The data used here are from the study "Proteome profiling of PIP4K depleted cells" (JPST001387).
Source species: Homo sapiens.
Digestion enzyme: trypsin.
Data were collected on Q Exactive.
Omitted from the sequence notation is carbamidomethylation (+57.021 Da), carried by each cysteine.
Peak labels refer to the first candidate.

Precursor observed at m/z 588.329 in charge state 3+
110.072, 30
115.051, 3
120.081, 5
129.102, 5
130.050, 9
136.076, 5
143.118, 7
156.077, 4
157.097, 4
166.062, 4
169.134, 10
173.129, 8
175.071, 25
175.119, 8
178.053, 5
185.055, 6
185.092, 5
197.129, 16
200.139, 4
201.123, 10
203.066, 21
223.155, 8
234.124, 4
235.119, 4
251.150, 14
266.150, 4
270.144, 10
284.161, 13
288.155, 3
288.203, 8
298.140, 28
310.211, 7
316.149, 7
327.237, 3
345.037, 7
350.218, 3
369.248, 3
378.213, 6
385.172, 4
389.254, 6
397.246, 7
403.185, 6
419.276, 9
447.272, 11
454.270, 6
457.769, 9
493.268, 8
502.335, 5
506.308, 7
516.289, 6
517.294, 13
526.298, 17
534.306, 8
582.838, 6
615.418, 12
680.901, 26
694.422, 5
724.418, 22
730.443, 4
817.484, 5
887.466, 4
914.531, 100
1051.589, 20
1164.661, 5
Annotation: 175.12 [y_1 +R], 389.25 [y_3 +LT], 502.34 [y_4 +I], 615.42 [y_5 +L], 730.44 [y_6 +D], 817.48 [y_7 +S], 914.53 [y_8 +P], 457.77 [y_8^2+], 1051.59 [y_9 +H], 526.30 [y_9^2+], 582.84 [y_10^2+ +L], 680.90 [y_12^2+ +PV], 724.42 [y_13^2+ +S], 203.07 [b_2 +DS], 316.15 [b_3 +L], 403.19 [b_4 +S], 517.29 [y_9-H2O^2+], 185.06 [b_2-H2O], 298.14 [b_3-H2O], 385.17 [b_4-H2O], 175.07 [a_2], 288.16 [a_3], 157.10 [internal-SP-CO], 169.13 [internal-PV-CO], 173.13 [internal-SL-CO], 185.09 [internal-SP], 197.13 [internal-PV], 201.12 [internal-SL], 223.16 [internal-LH-CO], 235.12 [internal-HP], 251.15 [internal-LH], 266.15 [internal-SPV-H2O], 284.16 [internal-SPV], 310.21 [internal-PVL], 350.22 [internal-VLH], 397.25 [internal-LSPV], 447.27 [internal-PVLH], 110.07 [imm. H]
Top hit: DSLSPVLHPSDLILTR (high)
PTMs: none
Molecular formula: C78H131N21O25
Calculated mass: 1761.9625 Da
Bonds covered: 12 of 15
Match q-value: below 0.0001
Source protein: GPN-loop GTPase 1 (GPN1, Q9HCN4)